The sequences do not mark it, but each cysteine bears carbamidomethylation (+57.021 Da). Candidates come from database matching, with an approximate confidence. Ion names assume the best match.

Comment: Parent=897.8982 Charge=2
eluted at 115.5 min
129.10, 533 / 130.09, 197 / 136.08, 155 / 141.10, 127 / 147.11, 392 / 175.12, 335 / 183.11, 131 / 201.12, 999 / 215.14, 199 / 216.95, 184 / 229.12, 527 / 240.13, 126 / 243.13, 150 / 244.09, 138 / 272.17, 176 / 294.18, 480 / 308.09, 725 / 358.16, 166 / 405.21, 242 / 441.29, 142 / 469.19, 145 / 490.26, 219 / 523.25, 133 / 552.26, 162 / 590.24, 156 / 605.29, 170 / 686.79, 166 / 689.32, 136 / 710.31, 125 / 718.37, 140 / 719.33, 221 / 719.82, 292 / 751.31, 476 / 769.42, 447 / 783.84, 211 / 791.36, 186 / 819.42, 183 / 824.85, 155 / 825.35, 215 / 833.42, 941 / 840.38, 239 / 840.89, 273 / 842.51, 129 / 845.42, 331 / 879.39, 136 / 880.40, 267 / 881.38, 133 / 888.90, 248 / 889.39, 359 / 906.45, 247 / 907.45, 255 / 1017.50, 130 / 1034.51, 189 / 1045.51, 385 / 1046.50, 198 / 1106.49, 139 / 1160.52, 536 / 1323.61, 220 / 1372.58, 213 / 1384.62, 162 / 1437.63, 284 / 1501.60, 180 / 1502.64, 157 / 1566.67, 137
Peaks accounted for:
m/z 147.11: y1 +K
m/z 294.18: y2 +F
m/z 552.26: y4 +EE
m/z 689.32: y5 +H
m/z 845.42: y6 +R
m/z 1045.51: y8 +AE
m/z 523.25: y8²⁺
m/z 1160.52: y9 +D
m/z 1323.61: y10 +Y
m/z 1437.63: y11 +N
m/z 719.33: y11²⁺
m/z 1566.67: y12 +E
m/z 783.84: y12²⁺
m/z 840.38: y13²⁺ +L
m/z 229.12: b2 +DL
m/z 358.16: b3 +E
m/z 1106.49: b9
m/z 1372.58: b11 +HE
m/z 686.79: b11²⁺
m/z 1501.60: b12 +E
m/z 751.31: b12²⁺
m/z 824.85: b13²⁺ +F
m/z 129.10: y1-H2O
m/z 130.09: y1-NH3
m/z 405.21: y3-H2O
m/z 710.31: y11-H2O²⁺
m/z 201.12: a2
m/z 888.90: p-H2O²⁺
m/z 889.39: p-NH3²⁺
m/z 215.14: internal LE-CO
m/z 243.13: internal LE
m/z 244.09: internal EN
m/z 136.08: imm. Y
m/z 825.35: b13²⁺ M+1
m/z 840.89: y13²⁺ M+1
Rank 1: DLENYDAERHEEFK
Confidence: secure, 99%
Chemical formula: C77H111N21O29 | Theoretical neutral mass: 1793.7857 Da | From protein: Nucleobindin-1 (nucb1, A0A8M2BBG2) | Order not shown by the fragments: A7-E8

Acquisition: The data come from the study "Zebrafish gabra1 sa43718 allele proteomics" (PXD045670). Biological source: Danio rerio. Sample conditions: material: whole brain homogenate. Proteins were proteolysed with trypsin. For these measurements the instrument was Q Exactive.